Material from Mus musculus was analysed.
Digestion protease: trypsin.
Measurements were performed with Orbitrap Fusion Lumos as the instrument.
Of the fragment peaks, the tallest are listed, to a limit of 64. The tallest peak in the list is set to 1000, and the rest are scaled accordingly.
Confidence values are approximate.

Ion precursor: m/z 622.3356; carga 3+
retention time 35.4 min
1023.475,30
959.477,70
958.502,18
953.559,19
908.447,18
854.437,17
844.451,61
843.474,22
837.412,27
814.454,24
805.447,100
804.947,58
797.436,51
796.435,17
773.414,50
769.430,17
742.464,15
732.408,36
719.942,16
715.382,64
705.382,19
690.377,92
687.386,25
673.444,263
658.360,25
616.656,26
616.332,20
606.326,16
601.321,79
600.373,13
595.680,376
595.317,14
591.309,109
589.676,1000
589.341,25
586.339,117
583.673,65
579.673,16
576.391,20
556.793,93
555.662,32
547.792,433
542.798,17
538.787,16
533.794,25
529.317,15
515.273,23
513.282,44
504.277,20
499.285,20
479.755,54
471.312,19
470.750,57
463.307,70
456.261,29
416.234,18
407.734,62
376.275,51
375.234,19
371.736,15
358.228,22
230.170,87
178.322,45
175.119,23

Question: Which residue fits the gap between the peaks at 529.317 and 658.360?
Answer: The separation is 129.043, consistent with glutamate (E) at residue mass 129.043.

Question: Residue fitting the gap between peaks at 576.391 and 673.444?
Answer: Gap 97.053: proline (P), residue mass 97.053.

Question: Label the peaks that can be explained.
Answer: y1 = 376.275; y2 = 463.307; y3 = 576.391; y4 = 673.444; b2 = 416.234; b3 = 529.317; b4 = 658.360; b5 = 814.454; b5^2+ = 407.734; b6^2+ = 456.261; b7^2+ = 513.282; y5-H3PO4 = 742.464; y5-H3PO4^2+ = 371.736; y7-H3PO4 = 953.559; y8-H2O^2+ = 595.317; b5-NH3 = 797.436; b7-H2O^2+ = 504.277; b8-H3PO4^2+ = 547.792; parent-H3PO4^3+ = 589.676; parent-H2O^3+ = 616.332; parent-NH3^3+ = 616.656; whole tag = 230.170

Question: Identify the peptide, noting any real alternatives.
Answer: [+229.1629]-GELERPNS[+79.9663]PISK[+229.1629] (99%)

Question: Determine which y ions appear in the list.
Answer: y1, y2, y3 and y4.

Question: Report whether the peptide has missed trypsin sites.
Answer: It has none.

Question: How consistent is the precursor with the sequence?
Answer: -0.6 ppm, based on a calculated m/z of 622.3360.